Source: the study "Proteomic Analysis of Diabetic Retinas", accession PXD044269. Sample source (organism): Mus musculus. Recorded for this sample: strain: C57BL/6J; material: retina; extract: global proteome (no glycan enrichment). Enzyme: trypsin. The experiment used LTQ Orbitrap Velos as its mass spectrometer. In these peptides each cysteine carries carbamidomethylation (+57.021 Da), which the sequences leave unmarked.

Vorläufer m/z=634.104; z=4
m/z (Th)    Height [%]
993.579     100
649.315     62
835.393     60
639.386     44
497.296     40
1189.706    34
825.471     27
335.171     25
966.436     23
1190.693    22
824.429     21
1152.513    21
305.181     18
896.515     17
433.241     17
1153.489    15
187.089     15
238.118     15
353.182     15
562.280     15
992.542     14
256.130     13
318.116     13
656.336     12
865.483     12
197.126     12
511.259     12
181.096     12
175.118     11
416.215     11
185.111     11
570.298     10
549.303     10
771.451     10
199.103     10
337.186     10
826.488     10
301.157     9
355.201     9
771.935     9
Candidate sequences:
* GKGAPSTGPAPAPGPTPVPASVPRPAAK - probable, 90%
Calculated monoisotopic mass: 2532.3813 Da | Share of listed intensity explained: 44% | Bond coverage: 7 of 27 | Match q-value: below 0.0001 | Observed mass: 2532.387 Da
Labelled peaks:
993.58 → y10
639.39 → y6
497.30 → y10²⁺
1189.71 → y12
824.43 → b10
896.52 → y9
238.12 → internal-APS-H2O
353.18 → internal-PGPT
256.13 → internal-APS
656.34 → b8
185.11 → y4-NH3²⁺
549.30 → internal-PGPTPV
771.45 → y16²⁺
337.19 → internal-PAPA
355.20 → internal-VPAS